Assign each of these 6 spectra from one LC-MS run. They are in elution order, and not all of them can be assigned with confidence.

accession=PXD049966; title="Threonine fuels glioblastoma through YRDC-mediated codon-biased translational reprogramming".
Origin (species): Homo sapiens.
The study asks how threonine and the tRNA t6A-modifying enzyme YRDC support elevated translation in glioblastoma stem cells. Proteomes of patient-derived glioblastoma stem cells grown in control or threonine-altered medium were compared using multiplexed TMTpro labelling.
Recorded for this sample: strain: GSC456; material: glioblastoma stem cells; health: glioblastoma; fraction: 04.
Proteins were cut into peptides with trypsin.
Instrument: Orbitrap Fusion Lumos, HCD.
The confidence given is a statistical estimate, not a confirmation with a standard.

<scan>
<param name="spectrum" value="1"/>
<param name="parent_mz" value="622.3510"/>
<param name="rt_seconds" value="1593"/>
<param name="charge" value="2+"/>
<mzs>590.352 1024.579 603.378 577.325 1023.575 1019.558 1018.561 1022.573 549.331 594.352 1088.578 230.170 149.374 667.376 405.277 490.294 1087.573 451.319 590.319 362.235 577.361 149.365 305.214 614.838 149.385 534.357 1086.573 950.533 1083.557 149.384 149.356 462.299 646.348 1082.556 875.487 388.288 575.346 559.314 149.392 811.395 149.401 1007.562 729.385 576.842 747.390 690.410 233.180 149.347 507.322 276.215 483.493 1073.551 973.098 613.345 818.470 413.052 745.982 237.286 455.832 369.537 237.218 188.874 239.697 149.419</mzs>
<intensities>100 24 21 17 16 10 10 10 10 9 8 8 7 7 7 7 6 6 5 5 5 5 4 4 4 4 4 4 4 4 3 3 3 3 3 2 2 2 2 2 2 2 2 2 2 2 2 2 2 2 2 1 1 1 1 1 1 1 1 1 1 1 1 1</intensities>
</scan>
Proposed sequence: no peptide assigned
Precursor neutral mass: 1242.687 Da

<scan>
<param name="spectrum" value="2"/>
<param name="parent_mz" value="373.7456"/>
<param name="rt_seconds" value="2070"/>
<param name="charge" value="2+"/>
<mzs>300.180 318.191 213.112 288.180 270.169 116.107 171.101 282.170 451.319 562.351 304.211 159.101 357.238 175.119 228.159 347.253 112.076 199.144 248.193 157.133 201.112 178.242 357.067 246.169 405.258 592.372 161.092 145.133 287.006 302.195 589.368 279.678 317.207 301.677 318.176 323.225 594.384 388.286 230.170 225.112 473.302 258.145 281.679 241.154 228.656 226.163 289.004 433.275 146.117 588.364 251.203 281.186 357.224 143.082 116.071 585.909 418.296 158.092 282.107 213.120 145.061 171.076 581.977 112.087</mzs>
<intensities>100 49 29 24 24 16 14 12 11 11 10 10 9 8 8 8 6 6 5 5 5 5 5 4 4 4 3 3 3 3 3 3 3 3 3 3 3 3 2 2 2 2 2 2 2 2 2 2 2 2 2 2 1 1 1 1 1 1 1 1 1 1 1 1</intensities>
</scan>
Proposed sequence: not identified
Precursor neutral mass: 745.477 Da

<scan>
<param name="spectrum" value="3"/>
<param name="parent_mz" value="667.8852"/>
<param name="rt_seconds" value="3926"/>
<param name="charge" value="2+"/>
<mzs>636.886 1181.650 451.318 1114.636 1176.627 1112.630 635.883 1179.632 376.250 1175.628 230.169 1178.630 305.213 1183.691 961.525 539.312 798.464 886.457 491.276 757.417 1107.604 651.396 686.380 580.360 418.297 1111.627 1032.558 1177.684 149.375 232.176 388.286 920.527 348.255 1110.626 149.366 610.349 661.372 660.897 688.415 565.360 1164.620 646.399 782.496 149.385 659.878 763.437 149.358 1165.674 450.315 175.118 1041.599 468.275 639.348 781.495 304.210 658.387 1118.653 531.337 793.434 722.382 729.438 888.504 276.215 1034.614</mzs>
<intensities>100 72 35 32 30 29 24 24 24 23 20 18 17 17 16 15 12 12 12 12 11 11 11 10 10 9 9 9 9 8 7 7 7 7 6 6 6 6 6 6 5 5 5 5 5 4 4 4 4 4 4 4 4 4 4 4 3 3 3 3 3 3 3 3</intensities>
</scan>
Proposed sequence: no peptide assigned
Precursor neutral mass: 1333.756 Da

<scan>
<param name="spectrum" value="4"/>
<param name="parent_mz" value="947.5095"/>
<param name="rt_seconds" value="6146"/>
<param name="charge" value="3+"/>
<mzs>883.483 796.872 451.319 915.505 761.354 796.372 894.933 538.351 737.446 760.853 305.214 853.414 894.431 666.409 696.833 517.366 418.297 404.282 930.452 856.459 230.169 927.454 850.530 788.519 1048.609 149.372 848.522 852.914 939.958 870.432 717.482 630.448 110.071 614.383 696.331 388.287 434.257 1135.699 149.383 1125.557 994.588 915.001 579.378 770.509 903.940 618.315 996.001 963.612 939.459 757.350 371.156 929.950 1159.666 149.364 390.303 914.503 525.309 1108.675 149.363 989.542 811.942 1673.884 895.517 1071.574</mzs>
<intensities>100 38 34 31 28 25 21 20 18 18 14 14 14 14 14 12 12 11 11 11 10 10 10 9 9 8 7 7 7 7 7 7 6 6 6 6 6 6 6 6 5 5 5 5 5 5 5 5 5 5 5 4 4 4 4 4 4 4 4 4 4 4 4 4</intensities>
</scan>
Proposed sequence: unidentified
Precursor neutral mass: 2839.507 Da

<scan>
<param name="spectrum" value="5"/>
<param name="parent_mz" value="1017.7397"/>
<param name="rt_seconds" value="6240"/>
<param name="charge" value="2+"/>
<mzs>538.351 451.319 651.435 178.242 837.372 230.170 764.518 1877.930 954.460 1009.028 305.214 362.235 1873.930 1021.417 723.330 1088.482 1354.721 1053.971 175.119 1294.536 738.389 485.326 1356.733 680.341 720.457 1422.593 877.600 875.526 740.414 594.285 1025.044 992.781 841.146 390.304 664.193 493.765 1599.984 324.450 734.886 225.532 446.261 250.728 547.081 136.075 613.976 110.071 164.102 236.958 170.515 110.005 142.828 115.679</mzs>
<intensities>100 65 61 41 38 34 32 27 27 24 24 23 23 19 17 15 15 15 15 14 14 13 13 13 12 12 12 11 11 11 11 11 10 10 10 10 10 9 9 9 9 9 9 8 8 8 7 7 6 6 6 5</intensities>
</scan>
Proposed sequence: no reliable match
Precursor neutral mass: 2033.465 Da

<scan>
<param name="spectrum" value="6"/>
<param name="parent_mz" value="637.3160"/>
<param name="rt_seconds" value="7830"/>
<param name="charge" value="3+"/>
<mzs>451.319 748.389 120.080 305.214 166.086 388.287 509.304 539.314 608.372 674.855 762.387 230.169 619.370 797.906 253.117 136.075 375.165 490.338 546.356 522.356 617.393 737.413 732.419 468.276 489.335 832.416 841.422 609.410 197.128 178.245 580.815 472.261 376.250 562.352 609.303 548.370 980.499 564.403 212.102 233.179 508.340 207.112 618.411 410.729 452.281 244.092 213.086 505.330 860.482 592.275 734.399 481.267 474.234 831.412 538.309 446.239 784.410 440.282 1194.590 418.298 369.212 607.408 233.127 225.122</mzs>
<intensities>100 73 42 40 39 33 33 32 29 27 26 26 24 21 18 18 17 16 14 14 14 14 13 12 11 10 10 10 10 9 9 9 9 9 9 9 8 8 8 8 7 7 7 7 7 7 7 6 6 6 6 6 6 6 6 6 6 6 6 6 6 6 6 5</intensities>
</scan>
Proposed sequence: unknown
Precursor neutral mass: 1908.926 Da